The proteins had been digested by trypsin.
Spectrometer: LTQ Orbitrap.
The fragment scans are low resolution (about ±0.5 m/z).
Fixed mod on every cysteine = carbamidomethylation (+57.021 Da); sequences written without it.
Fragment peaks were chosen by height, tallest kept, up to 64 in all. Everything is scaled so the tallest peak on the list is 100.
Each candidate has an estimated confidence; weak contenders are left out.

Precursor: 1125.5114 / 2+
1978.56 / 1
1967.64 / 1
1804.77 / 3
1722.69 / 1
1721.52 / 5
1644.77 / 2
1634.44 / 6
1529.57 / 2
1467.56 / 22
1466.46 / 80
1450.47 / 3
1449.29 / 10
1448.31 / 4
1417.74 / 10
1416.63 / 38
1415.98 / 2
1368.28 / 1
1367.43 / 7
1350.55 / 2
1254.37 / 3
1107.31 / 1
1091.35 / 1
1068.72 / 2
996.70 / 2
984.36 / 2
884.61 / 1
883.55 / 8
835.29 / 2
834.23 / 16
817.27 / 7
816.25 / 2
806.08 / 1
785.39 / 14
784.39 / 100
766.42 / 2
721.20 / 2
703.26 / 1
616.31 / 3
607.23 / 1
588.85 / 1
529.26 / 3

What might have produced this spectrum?
NPAYCDIPCYLVPASPCPR
Confidence in the match: almost certain

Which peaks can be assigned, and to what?
y4 = 529.26, y5 = 616.31, y7 = 784.39, y8 = 883.55, y9 = 996.70, y12 = 1416.63, y14 = 1644.77, y15 = 1804.77, y18++ = 1068.72, b6 = 721.20, b7 = 834.23, b9 = 1091.35, b10 = 1254.37, b11 = 1367.43, b12 = 1466.46, b15 = 1721.52, b7-H2O = 816.25, b7-NH3 = 817.27, b11-NH3 = 1350.55, b12-NH3 = 1449.29, y7 iso1 = 785.39, b7 iso1 = 835.29, y8 iso1 = 884.61, b11 iso1 = 1368.28, y12 iso1 = 1417.74, b12-NH3 iso1 = 1450.47, b12 iso1 = 1467.56, b15 iso1 = 1722.69

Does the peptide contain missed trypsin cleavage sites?
None.